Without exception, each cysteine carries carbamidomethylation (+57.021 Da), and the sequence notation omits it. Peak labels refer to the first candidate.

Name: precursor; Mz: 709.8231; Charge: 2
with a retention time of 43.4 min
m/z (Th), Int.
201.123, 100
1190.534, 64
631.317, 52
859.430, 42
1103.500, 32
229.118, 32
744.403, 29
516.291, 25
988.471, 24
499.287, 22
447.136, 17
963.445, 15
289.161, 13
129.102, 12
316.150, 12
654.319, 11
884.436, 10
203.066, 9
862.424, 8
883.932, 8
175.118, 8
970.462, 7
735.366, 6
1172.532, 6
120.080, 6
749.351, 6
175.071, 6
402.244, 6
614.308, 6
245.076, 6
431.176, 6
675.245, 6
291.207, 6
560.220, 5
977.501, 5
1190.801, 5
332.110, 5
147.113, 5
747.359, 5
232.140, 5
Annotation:
ion	m/z
y1 +R	175.118
y2 +N	289.161
y3 +L	402.244
y4 +N	516.291
y5 +D	631.317
y6 +I	744.403
y7 +D	859.430
y8 +E	988.471
y9 +D	1103.500
y10 +S	1190.534
b2 +N(deam)L	229.118
b3 +S	316.150
b4 +D	431.176
b5 +E	560.220
b6 +D	675.245
y8-H2O	970.462
y10-H2O	1172.532
a2	201.123
internal-SD-CO	175.071
internal-SD	203.066
internal-DE	245.076
internal-SDE	332.110
internal-SDED	447.136
Peptide: N(deam)LSDEDIDNLNR (confidence 98%)
Mods: deamidation on N1
Molecular formula: C56H91N17O26
Calculated mass: 1417.6321 Da
Neutral mass: 1417.632 Da
Order not fixed by the main ion series: N1-L2

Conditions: Cleaved with trypsin. Mass spectrometer LTQ Orbitrap, fragmentation HCD.